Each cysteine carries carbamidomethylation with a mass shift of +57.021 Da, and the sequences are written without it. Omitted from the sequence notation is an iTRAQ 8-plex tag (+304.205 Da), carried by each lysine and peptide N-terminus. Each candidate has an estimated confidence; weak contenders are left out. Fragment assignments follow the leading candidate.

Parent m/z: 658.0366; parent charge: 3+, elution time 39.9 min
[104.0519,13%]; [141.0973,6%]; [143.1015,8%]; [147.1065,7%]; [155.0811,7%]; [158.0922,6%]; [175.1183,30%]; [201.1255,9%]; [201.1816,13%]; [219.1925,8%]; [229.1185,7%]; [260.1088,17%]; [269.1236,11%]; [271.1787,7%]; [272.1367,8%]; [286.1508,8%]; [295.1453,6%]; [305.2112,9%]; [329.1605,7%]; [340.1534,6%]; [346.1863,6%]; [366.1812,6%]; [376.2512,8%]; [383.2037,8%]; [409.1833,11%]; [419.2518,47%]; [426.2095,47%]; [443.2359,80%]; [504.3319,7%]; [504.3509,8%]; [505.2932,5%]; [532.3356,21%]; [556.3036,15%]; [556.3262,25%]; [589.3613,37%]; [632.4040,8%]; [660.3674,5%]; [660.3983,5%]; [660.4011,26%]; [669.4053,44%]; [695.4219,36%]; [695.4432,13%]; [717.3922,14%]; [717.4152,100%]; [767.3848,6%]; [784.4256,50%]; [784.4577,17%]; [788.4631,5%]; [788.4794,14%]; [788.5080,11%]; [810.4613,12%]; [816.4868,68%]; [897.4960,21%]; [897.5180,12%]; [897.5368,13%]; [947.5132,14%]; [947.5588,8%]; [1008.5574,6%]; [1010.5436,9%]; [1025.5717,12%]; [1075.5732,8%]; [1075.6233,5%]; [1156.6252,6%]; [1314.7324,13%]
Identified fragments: 717.4152 = b5; 443.2359 = y4; 816.4868 = b6; 784.4256 = y7; 419.2518 = b1; 426.2095 = y4-17; 669.4053 = y6; 589.3613 = b3; 175.1183 = y1; 556.3262 = y5; 532.3356 = b2; 947.5132 = b7; 104.0519 = imm. M; 1025.5717 = y9; 897.5180 = y8; 269.1236 = internal-PGN; 305.2112 = intact tag; 1075.5732 = b8; 632.4040 = a4; 504.3509 = a2; 272.1367 = y2-17; 229.1185 = internal-ID; 155.0811 = internal-PG; 329.1605 = y3-17; 1156.6252 = y10; 158.0922 = y1-17; 346.1863 = y3; 1008.5574 = y9-17; 660.3983 = b4
Sequence: NLGAGVMQIDIIPGNR
Probability correct: 99%
Theoretical neutral mass: 1971.0878 Da; Bond coverage: 14 of 15

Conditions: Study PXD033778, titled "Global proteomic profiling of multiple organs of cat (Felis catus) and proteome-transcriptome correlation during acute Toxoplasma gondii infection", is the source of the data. Sample organism: Felis catus. The sample: time: 7 days post-infection. Proteolytic enzyme: trypsin. Note that the instrument was TripleTOF 5600.